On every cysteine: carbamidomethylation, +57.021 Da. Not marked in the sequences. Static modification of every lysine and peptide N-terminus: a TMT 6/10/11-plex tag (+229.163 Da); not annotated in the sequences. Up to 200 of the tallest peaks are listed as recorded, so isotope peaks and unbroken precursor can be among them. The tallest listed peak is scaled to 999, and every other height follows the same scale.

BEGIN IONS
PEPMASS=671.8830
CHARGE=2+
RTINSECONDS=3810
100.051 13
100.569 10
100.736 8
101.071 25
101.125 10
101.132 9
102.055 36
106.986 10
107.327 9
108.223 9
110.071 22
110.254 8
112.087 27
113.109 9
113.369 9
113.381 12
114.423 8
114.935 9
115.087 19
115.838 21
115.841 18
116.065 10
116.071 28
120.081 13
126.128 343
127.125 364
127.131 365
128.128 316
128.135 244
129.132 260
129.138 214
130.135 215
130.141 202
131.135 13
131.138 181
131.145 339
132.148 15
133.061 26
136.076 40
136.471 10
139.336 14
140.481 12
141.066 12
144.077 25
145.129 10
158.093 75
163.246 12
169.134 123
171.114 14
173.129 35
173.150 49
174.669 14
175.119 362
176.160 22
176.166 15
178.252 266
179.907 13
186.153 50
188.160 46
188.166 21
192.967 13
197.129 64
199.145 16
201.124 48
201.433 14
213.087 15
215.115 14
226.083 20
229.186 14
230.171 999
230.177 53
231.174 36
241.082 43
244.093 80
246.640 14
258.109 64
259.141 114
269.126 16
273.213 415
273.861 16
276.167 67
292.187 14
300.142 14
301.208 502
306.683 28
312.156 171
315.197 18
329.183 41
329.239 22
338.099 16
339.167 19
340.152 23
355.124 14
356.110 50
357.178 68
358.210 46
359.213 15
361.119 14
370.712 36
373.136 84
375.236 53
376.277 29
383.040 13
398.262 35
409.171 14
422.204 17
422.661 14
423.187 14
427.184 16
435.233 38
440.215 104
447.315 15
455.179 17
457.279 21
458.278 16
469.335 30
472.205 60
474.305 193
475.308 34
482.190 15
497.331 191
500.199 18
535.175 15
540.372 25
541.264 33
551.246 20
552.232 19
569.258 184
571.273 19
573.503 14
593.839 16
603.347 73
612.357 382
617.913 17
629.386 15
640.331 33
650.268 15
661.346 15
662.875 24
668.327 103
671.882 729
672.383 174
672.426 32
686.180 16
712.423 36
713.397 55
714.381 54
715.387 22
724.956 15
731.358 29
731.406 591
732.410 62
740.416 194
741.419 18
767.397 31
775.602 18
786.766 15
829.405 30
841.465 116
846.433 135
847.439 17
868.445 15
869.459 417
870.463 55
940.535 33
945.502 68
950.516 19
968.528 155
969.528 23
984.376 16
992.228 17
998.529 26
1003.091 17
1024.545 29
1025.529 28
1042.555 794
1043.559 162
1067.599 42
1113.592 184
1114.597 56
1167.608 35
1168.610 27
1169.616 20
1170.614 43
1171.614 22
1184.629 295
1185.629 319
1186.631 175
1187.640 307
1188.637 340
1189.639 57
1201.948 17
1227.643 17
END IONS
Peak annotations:
y1 +R 175.12
y2 +T 276.17
y3 +V 375.24
y4 +V 474.31
y5 +E 603.35
y6 +Q 731.41
y7 +D 846.43
y8 +V 945.50
y9 +P 1042.56
b1 +A 301.21
b2 +P 398.26
b3 +V 497.33
b4 +D 612.36
b5 +Q 740.42
b6 +E 869.46
b7 +V 968.53
b8 +V 1067.60
y1-NH3 158.09
y2-NH3 259.14
y3-NH3 358.21
y4-NH3 457.28
y6-H2O 713.40
y6-NH3 714.38
y7-NH3 829.41
y9-H2O 1024.55
y9-NH3 1025.53
b7-H2O 950.52
a1 273.21
a3 469.34
a5 712.42
a6 841.47
a7 940.54
precursor-H2O++ 662.88
precursor++ 671.88
internal PV-CO 169.13
internal VT-CO 173.13
internal PV 197.13
internal VV 199.15
internal VT 201.12
internal DQ 244.09
internal QE 258.11
internal PVD 312.16
internal QEV-H2O 339.17
internal DQE-H2O 355.12
internal QEV 357.18
internal DQE 373.14
internal PVDQ 440.22
internal VDQE 472.21
internal PVDQE 569.26
internal PVDQEV 668.33
imm. Q 101.07
imm. E 102.06
imm. R-NH3 112.09
cleaved tag 230.17
tag reporter 126.13
tag reporter 127.13
tag reporter 127.13
tag reporter 128.13
tag reporter 128.14
tag reporter 129.13
tag reporter 129.14
tag reporter 130.14
tag reporter 130.14
tag reporter 131.14
tag reporter 131.14
tag reporter 131.15
tag reporter isotope 132.15
cleaved tag isotope 231.17
y3-NH3 isotope 359.21
y4 isotope 475.31
precursor++ isotope 672.38
y6-NH3 isotope 715.39
y6 isotope 732.41
b5 isotope 741.42
y7 isotope 847.44
b6 isotope 870.46
b7 isotope 969.53
y9 isotope 1043.56
Sequence: APVDQEVVTR (prob. 0.99)
Chemical formula: C55[13C]4H100N15[15N]O19; Theoretical neutral mass: 1341.7455 Da; Explained intensity: 75%; Bond coverage: 9 of 9; From protein: Baseplate J family protein (Dhaf_4812, B8FZ55); Residues: 227-236; Taxon: Desulfitobacterium hafniense; Observed mass: 1341.751 Da; Residues the ladder does not order: none

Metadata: Species: Desulfitobacterium hafniense DCB-2. Protease for the digest: trypsin. MS/MS on Orbitrap Fusion Lumos, fragmentation by HCD.